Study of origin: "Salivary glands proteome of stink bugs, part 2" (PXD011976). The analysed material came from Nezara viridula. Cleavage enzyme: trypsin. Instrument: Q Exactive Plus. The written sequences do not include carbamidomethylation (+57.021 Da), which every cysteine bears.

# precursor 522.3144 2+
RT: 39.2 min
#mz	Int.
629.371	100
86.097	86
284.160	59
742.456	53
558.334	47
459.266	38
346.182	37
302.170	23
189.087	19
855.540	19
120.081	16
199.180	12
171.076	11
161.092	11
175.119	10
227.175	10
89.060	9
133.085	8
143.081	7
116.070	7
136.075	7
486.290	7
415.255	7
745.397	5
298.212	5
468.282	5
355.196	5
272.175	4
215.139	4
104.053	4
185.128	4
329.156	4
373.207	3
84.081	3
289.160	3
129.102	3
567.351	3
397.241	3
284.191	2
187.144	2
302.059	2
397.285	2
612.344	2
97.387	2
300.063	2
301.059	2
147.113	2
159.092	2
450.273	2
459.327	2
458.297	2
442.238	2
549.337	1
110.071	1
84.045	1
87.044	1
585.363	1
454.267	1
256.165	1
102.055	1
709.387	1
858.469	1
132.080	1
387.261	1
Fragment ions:
- y_6, 629.371
- L/I immonium, 86.097
- b_3-H2O, 284.160
- y_7, 742.456
- y_5, 558.334
- y_4, 459.266
- y_3, 346.182
- b_3, 302.170
- b_2, 189.087
- y_8, 855.540
- int(LL-CO), 199.180
- b_2-H2O, 171.076
- a_2, 161.092
- y_1, 175.119
- int(LL), 227.175
- b_5, 486.290
- b_4, 415.255
- int(LLA), 298.212
- b_5-H2O, 468.282
- int(TL), 215.139
- int(LA), 185.128
- y_3-NH3, 329.156
- y_2, 289.160
- b_6-H2O, 567.351
- b_4-H2O, 397.241
- int(TL-CO), 187.144
- y_6-NH3, 612.344
- a_5, 458.297
- y_4-NH3, 442.238
- b_6, 585.363
- a_4, 387.261
Top hit: STLLAVLGNR [near certain]
Modified residues: none; Formula: C45H82N14O14; Mass error: +0.7 ppm; Explained intensity: 84%; Backbone bonds with an ion: 8 of 9